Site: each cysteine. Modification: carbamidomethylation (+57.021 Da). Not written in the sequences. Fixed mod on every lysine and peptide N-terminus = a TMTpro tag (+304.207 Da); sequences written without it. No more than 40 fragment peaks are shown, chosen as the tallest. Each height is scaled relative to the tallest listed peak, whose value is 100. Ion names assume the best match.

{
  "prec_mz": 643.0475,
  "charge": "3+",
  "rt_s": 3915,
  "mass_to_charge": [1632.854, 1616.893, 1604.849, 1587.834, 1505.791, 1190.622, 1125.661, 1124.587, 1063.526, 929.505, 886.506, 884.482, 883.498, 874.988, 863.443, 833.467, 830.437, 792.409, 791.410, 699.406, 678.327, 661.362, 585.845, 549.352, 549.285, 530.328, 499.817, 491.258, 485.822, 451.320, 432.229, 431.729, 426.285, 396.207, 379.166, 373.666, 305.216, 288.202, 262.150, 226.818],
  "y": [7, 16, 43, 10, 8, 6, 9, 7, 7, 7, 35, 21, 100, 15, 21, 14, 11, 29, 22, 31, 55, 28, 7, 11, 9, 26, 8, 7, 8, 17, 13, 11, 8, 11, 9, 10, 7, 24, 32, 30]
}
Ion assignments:
| m/z | ion |
|---|---|
| 288.202 | y2+ +LR |
| 530.328 | y4+ +LE |
| 830.437 | y7+ +AND |
| 929.505 | y8+ +V |
| 1190.622 | y10+ +NF |
| 426.285 | b2++ +KN |
| 499.817 | b3++ +F |
| 549.352 | b4++ +V |
| 699.406 | b7++ +AND |
| 305.216 | whole tag |
Possible sequences:
#1 KNFVANDLELR	75%
#2 KNFVANDIELR	20%
I/L variants: identical fragment masses.
Precursor neutral mass: 1926.121 Da

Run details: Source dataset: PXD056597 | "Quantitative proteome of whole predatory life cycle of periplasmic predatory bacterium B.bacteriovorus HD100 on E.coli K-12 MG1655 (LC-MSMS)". This one is from Bdellovibrio bacteriovorus HD100. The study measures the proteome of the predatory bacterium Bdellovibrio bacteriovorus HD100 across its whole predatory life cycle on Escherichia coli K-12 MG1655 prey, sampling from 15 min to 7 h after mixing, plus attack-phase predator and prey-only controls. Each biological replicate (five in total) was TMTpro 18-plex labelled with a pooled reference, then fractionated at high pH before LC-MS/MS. The sample: strain: HD100 and K-12 MG1655; material: cell pellet; genotype: wild type; medium: Ca/HEPES buffer. Cleavage enzyme: trypsin. The instrument in this experiment was Orbitrap Fusion Lumos.